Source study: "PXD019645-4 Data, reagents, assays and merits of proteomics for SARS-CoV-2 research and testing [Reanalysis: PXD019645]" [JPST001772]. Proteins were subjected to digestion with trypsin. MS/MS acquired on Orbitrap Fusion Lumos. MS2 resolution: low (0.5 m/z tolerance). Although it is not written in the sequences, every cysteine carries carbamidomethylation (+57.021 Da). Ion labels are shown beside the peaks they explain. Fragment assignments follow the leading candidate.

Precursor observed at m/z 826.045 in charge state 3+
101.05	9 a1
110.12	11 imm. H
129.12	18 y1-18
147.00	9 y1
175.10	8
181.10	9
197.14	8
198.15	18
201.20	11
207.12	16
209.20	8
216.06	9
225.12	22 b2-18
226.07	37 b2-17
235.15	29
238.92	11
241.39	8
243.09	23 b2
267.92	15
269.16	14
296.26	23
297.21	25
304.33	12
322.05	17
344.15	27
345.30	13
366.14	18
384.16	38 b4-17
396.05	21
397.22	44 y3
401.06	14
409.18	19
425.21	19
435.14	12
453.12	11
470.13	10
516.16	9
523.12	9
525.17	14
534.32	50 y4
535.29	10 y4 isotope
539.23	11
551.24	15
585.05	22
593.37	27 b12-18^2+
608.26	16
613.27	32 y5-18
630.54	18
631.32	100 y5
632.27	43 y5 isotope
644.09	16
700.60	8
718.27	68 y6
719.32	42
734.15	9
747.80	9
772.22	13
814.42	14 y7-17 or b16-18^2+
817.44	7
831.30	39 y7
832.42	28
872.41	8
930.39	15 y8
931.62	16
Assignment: QNASSSSQQNNGPMDVISPHSYK [high, 90%]
PTMs: none
Molecular formula: C101H158N32O39S
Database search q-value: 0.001
Measured neutral mass: 2475.113 Da